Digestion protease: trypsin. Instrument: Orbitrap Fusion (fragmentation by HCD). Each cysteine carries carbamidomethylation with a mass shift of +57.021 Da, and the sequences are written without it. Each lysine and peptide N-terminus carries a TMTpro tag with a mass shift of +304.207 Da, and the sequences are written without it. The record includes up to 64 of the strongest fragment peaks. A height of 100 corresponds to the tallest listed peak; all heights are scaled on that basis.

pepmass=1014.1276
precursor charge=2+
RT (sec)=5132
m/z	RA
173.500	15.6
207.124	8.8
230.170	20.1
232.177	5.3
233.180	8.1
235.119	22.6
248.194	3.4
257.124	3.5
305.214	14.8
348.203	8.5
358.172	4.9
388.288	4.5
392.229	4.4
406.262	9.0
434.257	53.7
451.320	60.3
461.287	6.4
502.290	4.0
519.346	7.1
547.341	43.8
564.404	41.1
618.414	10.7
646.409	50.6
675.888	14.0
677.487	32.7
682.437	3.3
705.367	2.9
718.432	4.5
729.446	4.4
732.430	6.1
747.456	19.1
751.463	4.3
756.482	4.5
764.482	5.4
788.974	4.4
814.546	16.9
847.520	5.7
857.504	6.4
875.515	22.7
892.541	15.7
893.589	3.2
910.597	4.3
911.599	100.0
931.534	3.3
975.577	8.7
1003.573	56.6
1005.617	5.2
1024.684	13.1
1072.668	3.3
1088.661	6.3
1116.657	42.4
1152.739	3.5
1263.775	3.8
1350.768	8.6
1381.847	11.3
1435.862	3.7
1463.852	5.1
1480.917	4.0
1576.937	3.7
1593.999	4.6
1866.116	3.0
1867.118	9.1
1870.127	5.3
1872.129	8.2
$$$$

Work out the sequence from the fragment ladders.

Precursor (2+) at m/z 1014.1276: neutral mass 2026.241 Da.

y series from the C-terminal end, starting value H2O + H+ (19.018):
y1 451.320: +432.302 = K(+304.21)
y2 564.404: +113.084 = L/I
y3 677.487: +113.083 = L/I
y4 814.546: +137.059 = H
y5 911.599: +97.053 = P
y6 1024.684: +113.085 = L/I
y7 1152.739: +128.055 = Q
y9 1381.847: +229.108 = possibly Q + T
y10 1480.917: +99.070 = V
y11 1593.999: +113.082 = L/I
Last y ion to MH+: 433.25 = E with the terminal +304.21

b ladder from the N-terminus, baseline proton = 1.007:
b1 434.257: +433.250 = E with the terminal +304.21
b2 547.341: +113.084 = L/I
b3 646.409: +99.068 = V
b4 747.456: +101.047 = T
b5 875.515: +128.059 = Q
b6 1003.573: +128.058 = Q
b7 1116.657: +113.084 = L/I
b9 1350.768: +234.111 = possibly A + Y, or F + S, or H + P
b10 1463.852: +113.084 = L/I
b11 1576.937: +113.085 = L/I
Difference between MH+ less water and the last b ion: 432.30 = K(+304.21)

Spectrum assigned to ELVTQQLPHLLK (calc. 2026.244 Da). The masses do not tell L from I, so that choice is not read from the ladders.

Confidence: very high, 99%
Ions assigned: [(911.60, "y5"), (451.32, "y1"), (1003.57, "b6"), (434.26, "b1"), (646.41, "b3"), (547.34, "b2"), (1116.66, "b7"), (564.40, "y2"), (677.49, "y3"), (875.52, "b5"), (235.12, "PH internal"), (747.46, "b4"), (814.55, "y4"), (305.21, "cleaved tag"), (675.89, "b9++"), (1024.68, "y6"), (1381.85, "y9"), (618.41, "a3"), (406.26, "a1"), (207.12, "PH-CO internal"), (975.58, "a6"), (1350.77, "b9"), (348.20, "LPH internal"), (519.35, "a2"), (461.29, "LPHL internal"), (857.50, "b5-H2O"), (1088.66, "a7"), (732.43, "b10++"), (847.52, "a5"), (1005.62, "precursor-NH3++"), (1463.85, "b10"), (358.17, "TQQ internal"), (1594.00, "y11"), (729.45, "b4-H2O"), (788.97, "b11++"), (1480.92, "y10"), (1263.78, "y8-NH3"), (1576.94, "b11"), (1435.86, "a10"), (257.12, "QQ internal"), (1152.74, "y7")]